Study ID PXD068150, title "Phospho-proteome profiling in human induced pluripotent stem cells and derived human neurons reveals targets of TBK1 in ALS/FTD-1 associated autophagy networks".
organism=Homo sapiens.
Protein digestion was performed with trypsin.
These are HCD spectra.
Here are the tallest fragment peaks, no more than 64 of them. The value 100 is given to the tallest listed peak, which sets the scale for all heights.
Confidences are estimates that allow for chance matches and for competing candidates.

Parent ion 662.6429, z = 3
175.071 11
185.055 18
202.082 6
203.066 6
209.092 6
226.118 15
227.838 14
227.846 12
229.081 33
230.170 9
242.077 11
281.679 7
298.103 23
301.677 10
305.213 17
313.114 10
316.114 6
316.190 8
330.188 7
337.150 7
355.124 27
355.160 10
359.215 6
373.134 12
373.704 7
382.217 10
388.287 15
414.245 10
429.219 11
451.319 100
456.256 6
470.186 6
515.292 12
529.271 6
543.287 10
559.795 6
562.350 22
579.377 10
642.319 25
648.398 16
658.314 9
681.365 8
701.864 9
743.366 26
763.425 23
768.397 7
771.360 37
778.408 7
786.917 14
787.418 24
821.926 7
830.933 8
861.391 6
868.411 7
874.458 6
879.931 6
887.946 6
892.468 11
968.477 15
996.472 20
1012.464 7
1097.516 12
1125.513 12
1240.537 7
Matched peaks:
internal DS-CO	175.071
internal DS-H2O	185.055
internal DS	203.066
internal PQ	226.118
b2	229.081
y2-NH3²⁺	281.679
b3-H2O	298.103
intact tag	305.213
b3	316.114
internal EPQ-H2O	337.150
b4-H2O	355.124
internal EPQ	355.160
b4	373.134
y4-H3PO4²⁺	382.217
internal SGLR	414.245
y1	451.319
internal GLRE	456.256
internal PQED	470.186
y2-NH3	562.350
y2	579.377
b6	642.319
y3-H3PO4	648.398
y9-H3PO4²⁺	701.864
a7	743.366
y4-H3PO4	763.425
b7	771.360
y11-H3PO4²⁺	786.917
y11-H3PO4²⁺ M+1	787.418
b8	868.411
y13-H3PO4²⁺	887.946
y5-H3PO4	892.468
a9	968.477
b9	996.472
a10	1097.516
b10	1125.513
b11	1240.537
Match: [Acetyl]-ADSGLREPQEDS[Phospho]QK[TMTpro]
Match confidence: 99%
PTMs: acetylation on the N-terminus, phosphorylation on S12 and a TMTpro tag on K14; Calculated mass: 1984.9064 Da; Precursor mass error: +0.3 ppm; Intensity explained: 72%; Bond coverage: 11 of 13; Protein: Torsin-1A-interacting protein 2 (TOR1AIP2, Q8NFQ8); Taxon: Homo sapiens